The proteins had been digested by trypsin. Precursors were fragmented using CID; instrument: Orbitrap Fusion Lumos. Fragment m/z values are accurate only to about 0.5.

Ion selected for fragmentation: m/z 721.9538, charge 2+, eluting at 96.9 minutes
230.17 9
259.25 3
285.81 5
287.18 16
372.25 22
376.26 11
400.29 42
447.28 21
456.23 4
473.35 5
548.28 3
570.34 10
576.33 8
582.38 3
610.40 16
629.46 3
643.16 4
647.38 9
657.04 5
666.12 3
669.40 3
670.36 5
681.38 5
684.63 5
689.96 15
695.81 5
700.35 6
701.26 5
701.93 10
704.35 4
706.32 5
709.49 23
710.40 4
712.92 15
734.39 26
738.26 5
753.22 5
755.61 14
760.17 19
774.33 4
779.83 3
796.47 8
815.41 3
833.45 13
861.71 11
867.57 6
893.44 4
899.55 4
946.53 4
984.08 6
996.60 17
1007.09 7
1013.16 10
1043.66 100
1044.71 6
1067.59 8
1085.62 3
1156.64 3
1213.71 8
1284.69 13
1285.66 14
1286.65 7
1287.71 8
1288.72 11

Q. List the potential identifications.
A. (tmt)-GLPLVSAEAK(tmt) (confident)

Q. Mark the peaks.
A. a1 at 259.25; b1 at 287.18; a2 at 372.25; y1 at 376.26; b2 at 400.29; y2 at 447.28; y3 at 576.33; a4 at 582.38; b4 at 610.40; y4-18 at 629.46; y4 at 647.38; b5 at 709.49; b5 M+1 at 710.40; parent-18^2+ at 712.92; y5 at 734.39; b6 at 796.47; y6-18 at 815.41; y6 at 833.45; b7 at 867.57; y7 at 946.53; b8 at 996.60; y8 at 1043.66; y8 M+1 at 1044.71; b9 at 1067.59; y9 at 1156.64

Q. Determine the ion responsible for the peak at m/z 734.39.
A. The peak at m/z 734.39 is y5: the last 5 residues (SAEAK), charge 1+.